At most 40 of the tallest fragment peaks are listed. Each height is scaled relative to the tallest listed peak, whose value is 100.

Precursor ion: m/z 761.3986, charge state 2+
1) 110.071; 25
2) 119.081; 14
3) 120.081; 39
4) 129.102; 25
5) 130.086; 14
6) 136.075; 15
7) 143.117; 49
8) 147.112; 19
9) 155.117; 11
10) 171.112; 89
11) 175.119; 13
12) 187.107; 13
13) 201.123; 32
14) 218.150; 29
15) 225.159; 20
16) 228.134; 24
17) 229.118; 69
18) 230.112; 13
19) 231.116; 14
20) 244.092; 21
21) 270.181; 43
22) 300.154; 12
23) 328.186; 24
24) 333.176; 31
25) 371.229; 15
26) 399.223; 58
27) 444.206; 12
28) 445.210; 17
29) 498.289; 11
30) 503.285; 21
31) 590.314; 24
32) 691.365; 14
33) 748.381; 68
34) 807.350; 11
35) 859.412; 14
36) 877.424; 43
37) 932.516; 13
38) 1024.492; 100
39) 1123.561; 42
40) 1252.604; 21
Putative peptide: AVVQ(deam)VFEGTSGIDAK
Confidence: 99%
Modifications: deamidation on Q4
Calculated monoisotopic mass: 1520.7722 Da
Matched intensity: 79%
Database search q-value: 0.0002
Protein: V-type proton ATPase subunit B, brain isoform (Atp6v1b2, P62814)
Organism: Mus musculus
Peak assignments: 147.112: y(1), 218.150: y(2), 333.176: y(3), 503.285: y(5), 590.314: y(6), 691.365: y(7), 748.381: y(8), 877.424: y(9), 1024.492: y(10), 1123.561: y(11), 1252.604: y(12), 171.112: b(2), 270.181: b(3), 399.223: b(4), 498.289: b(5), 129.102: y(1)-H2O, 130.086: y(1)-NH3, 201.123: y(2)-NH3, 859.412: y(9)-H2O, 143.117: a(2), 371.229: a(4), 229.118: internal VQ(deam), 300.154: internal IDA, 328.186: internal VVQ(deam), 120.081: imm. F

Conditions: The analysed material came from Mus musculus. Recorded for this sample: genotype: wild type. The proteins underwent trypsin digestion. Setup: Q Exactive Plus, HCD.